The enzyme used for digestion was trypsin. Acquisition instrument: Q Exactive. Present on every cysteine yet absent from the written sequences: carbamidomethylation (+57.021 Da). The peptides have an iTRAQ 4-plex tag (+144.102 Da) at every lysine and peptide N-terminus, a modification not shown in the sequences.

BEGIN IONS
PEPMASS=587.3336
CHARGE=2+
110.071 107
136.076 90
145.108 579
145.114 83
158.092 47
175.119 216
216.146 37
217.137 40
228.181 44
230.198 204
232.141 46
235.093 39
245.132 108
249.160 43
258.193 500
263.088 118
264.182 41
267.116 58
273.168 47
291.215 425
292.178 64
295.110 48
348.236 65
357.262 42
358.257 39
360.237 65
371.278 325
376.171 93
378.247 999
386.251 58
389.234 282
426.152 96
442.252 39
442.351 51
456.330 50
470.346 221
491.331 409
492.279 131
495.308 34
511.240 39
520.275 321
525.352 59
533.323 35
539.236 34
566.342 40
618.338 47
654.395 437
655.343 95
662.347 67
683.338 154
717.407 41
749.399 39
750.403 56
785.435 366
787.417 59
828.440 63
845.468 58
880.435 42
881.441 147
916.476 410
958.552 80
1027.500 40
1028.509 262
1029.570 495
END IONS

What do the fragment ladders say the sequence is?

The precursor, m/z 587.3336 with charge state 2+, has neutral mass 1172.653 Da.

The y series goes from the C-terminus, and its starting value is water plus a proton (19.018):
y1 291.215: +272.197 = K(+144.10)
y2 378.247: +87.032 = S
y3 491.331: +113.084 = L/I
y4 654.395: +163.064 = Y
y5 785.435: +131.040 = M
y6 916.476: +131.041 = M
Remainder from the last y ion to MH+: 257.18 = L/I with the terminal +144.10

Series: b; read from: N-terminus; start: a proton (1.007):
b1 258.193: +257.186 = L/I with the terminal +144.10
b2 389.234: +131.041 = M
b3 520.275: +131.041 = M
b4 683.338: +163.063 = Y
Interval from the last b ion to the full peptide (MH+ less H2O): 472.31 = a gap, left open

Match = LMMYISK, mass (calc.) = 1172.654 Da. The mass differences alone cannot distinguish L from I.

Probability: 0.99
Marked peaks: y2 (378.247) | cleaved tag (145.108) | b1 (258.193) | y4 (654.395) | y1 (291.215) | y6 (916.476) | y3 (491.331) | y5 (785.435) | b3 (520.275) | b2 (389.234) | a1 (230.198) | b4 (683.338) | a3 (492.279) | internal-MM (263.088) | internal-MMY (426.152) | a4 (655.343) | imm Y (136.076) | y2-18 (360.237) | internal-MY-28 (267.116) | internal-MY (295.110) | internal-MM-28 (235.093) | internal-MMYI (539.236)